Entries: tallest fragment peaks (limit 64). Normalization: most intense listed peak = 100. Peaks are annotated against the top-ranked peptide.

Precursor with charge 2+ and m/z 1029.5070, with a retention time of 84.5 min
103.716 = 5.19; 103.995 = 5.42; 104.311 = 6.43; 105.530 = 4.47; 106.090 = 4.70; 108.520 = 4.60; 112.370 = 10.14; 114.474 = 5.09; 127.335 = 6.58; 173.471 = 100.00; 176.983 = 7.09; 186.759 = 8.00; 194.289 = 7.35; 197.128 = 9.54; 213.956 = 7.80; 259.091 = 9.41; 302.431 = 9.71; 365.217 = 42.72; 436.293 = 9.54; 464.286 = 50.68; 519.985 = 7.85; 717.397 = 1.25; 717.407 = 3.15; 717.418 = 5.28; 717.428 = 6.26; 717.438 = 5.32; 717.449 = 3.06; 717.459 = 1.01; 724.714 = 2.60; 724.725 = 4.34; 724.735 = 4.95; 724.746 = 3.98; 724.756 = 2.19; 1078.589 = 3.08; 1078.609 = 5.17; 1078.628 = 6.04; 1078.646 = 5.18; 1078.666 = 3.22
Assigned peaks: 197.13 [b2 +VP]; 365.22 [b4 +PA]; 464.29 [b5 +V]; 717.43 [b8 +PGV]; 1078.63 [b11 +TFL]; 436.29 [a5]
First choice: VPPAVPGVTFLSGGQSEEEAS, fairly high
Modifications: none; Formula: C90H140N22O33; Theoretical neutral mass: 2056.9953 Da; Precursor error: +2.0 ppm; Bonds covered: 5 of 20; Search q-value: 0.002; From protein: Fructose-bisphosphate aldolase C (ALDOC, P09972); Taxon: Homo sapiens; Observed mass: 2056.999 Da

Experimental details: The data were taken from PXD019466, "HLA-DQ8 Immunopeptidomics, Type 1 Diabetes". Organism(s): Homo sapiens. Recorded for this sample: material: B lymphoblastoid cells (EBV-transformed), HLA-DQ8 immunopurified peptides; extract: anti-HLA-DQ immunoaffinity, acid elution. No protease step here; the peptides were measured undigested. Data were collected on Orbitrap Fusion.